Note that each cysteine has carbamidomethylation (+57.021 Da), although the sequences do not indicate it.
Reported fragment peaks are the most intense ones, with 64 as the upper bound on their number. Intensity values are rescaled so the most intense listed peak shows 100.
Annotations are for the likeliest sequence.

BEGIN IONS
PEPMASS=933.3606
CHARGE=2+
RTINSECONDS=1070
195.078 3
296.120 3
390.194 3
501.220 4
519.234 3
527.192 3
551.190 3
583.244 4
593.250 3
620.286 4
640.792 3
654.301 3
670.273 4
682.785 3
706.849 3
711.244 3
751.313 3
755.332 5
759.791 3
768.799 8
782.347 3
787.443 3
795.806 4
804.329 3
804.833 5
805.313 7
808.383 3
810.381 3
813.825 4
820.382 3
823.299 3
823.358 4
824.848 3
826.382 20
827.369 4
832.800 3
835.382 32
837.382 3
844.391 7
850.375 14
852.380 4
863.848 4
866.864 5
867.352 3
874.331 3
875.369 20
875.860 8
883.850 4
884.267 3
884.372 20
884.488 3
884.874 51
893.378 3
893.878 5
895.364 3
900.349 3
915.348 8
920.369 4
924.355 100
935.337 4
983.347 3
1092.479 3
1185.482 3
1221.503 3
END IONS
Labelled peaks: {"y4": 390.194, "y5 +E": 519.234, "y6 +T": 620.286, "y8 +TE": 850.375, "y13 2+": 768.799, "y14 2+ +A": 804.329, "y11-H3PO4": 1185.482, "y13-H2O 2+": 759.791, "y14-H3PO4 2+": 755.332, "y14-NH3 2+": 795.806, "b14-NH3 2+": 823.299, "p-H3PO4 2+": 884.372, "p-H2O 2+": 924.355, "y14 2+ isotope": 804.833}
Best candidate: EEAPRS[Phospho]S[Phospho]VTETEADGK 85%
PTMs: phosphorylation on S6 and phosphorylation on S7 | Chemical formula: C68H114N20O37P2 | Calculated mass: 1864.7129 Da | Precursor mass error: -3.3 ppm | Backbone bonds with an ion: 6 of 15 | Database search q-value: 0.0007 | Protein: Cannabinoid receptor 2 (CNR2, P34972) | Position in protein: 330-345 | Protein's organism: Homo sapiens | Order not fixed by the main ion series: P4-V8, T9-E10, A13-K16

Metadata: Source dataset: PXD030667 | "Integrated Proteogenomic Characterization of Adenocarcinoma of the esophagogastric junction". Species sampled: Homo sapiens. Protein digestion was performed with trypsin. What were the spectra measured on? autoflex.